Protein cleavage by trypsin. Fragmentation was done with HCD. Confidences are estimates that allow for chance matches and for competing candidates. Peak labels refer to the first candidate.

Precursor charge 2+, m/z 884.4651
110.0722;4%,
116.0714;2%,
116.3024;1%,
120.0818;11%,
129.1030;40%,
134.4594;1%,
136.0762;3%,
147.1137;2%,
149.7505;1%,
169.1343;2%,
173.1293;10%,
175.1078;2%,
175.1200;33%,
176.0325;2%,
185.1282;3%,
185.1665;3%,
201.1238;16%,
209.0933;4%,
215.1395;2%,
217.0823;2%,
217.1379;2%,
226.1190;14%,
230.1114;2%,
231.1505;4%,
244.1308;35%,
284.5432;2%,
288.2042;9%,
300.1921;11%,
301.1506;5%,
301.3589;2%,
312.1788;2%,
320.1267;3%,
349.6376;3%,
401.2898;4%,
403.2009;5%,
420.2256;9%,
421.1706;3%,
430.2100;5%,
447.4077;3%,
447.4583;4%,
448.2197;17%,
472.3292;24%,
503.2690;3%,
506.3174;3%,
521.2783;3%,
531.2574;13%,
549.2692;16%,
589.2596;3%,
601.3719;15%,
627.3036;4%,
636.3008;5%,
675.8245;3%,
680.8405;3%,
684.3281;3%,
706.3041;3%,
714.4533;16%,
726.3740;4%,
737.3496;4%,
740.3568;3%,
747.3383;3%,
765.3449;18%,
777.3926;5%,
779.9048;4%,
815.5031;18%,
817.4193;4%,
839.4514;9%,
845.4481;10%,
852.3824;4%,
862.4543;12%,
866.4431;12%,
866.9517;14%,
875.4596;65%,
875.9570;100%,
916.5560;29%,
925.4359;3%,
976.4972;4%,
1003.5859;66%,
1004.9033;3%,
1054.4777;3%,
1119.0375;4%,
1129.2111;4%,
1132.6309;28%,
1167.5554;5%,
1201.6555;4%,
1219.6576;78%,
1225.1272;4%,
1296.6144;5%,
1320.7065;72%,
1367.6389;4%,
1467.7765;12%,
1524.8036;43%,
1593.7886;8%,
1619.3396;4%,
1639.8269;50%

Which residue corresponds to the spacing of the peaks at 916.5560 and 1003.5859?
Between the peaks lies a gap of 87.0299, matching serine (S), for which the residue mass is 87.0320.

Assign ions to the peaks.
175.1200 = y1; 288.2042 = y2; 401.2898 = y3; 472.3292 = y4; 601.3719 = y5; 714.4533 = y6; 815.5031 = y7; 916.5560 = y8; 1003.5859 = y9; 1132.6309 = y10; 1219.6576 = y11; 1320.7065 = y12; 1467.7765 = y13; 1524.8036 = y14; 1639.8269 = y15; 244.1308 = b2; 301.1506 = b3; 448.2197 = b4; 549.2692 = b5; 636.3008 = b6; 765.3449 = b7; 852.3824 = b8; 1054.4777 = b10; 1167.5554 = b11; 1296.6144 = b12; 1367.6389 = b13; 684.3281 = b13++; 1593.7886 = b15; 1201.6555 = y11-H2O; 226.1190 = b2-H2O; 430.2100 = b4-H2O; 531.2574 = b5-H2O; 747.3383 = b7-H2O; 420.2256 = a4; 521.2783 = a5; 737.3496 = a7; 875.4596 = prec-H2O++; 875.9570 = prec-NH3++; 185.1282 = int. AL; 215.1395 = int. TL; 217.0823 = int. SE; 320.1267 = int. DGF; 120.0818 = immonium F

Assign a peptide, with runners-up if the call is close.
KDGFTSESTTLEALLR 99%